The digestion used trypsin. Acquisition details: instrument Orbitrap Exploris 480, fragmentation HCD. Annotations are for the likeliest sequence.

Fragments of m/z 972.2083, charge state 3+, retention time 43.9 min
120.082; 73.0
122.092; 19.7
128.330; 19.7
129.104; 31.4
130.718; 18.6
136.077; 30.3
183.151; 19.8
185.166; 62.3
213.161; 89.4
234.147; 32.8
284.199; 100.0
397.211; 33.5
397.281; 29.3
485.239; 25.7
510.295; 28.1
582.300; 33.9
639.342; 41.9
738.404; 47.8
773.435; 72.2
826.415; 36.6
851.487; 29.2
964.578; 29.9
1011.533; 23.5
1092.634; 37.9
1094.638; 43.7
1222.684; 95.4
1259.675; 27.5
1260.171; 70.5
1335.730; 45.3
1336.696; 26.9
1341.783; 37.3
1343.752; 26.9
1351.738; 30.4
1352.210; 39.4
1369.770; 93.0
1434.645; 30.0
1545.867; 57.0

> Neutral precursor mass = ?
That works out to 2913.603 Da: (m/z − 1.00728) × 3.

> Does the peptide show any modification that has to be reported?
No, none.

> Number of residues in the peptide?
Residue count: 25.

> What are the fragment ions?
immonium F = 120.082, y1-H2O+ = 129.104, immonium Y = 136.077, a2+ = 185.166, b2+ = 213.161, y2+ = 234.147, b3+ = 284.199, y3+ = 397.211, b4+ = 397.281, internal-INEQ = 485.239, y4+ = 510.295, y5+ = 639.342, y6+ = 738.404, y13++ = 773.435, y7+ = 851.487, y8+ = 964.578, y9+ = 1092.634, b10+ = 1094.638, b11+ = 1222.684, y21++ = 1259.675, y21++ 13C = 1260.171, y11+ = 1335.730, y23++ = 1351.738, b12+ = 1369.770, y13+ = 1545.867

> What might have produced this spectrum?
#1 VIALPTREDVQFPINEQLIVELYSK	99%

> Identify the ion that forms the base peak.
mz=284.199; ion=b3+; description=the first 3 residues (VIA), charge 1+

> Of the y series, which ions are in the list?
y2, y3, y4, y5, y6, y7, y8, y9, y11, y13, y21 and y23.

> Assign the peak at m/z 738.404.
That peak, m/z 738.404, is y6+: the last 6 residues (VELYSK), charge 1+.

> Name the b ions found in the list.
b2, b3, b4, b10, b11 and b12.